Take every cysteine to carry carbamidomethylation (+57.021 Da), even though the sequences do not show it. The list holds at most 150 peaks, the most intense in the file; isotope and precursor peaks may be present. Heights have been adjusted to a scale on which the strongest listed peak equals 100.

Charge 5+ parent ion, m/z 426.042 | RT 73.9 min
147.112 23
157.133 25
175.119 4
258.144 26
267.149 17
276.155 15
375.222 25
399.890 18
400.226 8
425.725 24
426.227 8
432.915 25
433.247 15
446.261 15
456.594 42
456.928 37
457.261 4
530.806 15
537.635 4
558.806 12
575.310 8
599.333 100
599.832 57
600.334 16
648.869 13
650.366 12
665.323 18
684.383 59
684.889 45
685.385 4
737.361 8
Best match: SLHRRPLAEHVAIEAAVEK
Match confidence: 90%
Lower-ranked matches: none in contention
Modifications: none; Theoretical neutral mass: 2125.1756 Da; Explained intensity: 80%; Backbone bonds with an ion: 8 of 18; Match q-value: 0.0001; Protein: Acetolactate synthase (PP_1157, Q877U6); Neutral mass: 2125.174 Da; Order not fixed by the main ion series: S1-E9, I13-A15
Fragment ions: 147.112 [y1+], 258.144 [y2-H2O+], 276.155 [y2+], 375.222 [y3+], 399.890 [b10+++], 400.226 [b10+++ isotope], 432.915 [b11+++], 433.247 [b11+++ isotope], 446.261 [y4+], 456.594 [b12+++], 456.928 [b12+++ isotope], 457.261 [b12+++ 2nd isotope], 530.806 [b9++], 599.333 [b10++], 599.832 [b10++ isotope], 600.334 [b10++ 2nd isotope], 648.869 [b11++], 684.383 [b12++], 684.889 [b12++ isotope], 685.385 [b12++ 2nd isotope]

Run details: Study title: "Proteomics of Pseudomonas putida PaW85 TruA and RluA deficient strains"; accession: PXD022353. The sample material stems from Pseudomonas putida KT2440. Sample conditions: strain: PaW85 (KT2440 isogenic); material: whole cells; genotype: truA deletion; medium: M9 glucose + casamino acids; time: mid-log phase. Proteolysis: trypsin. Instrument for these spectra: LTQ Orbitrap XL.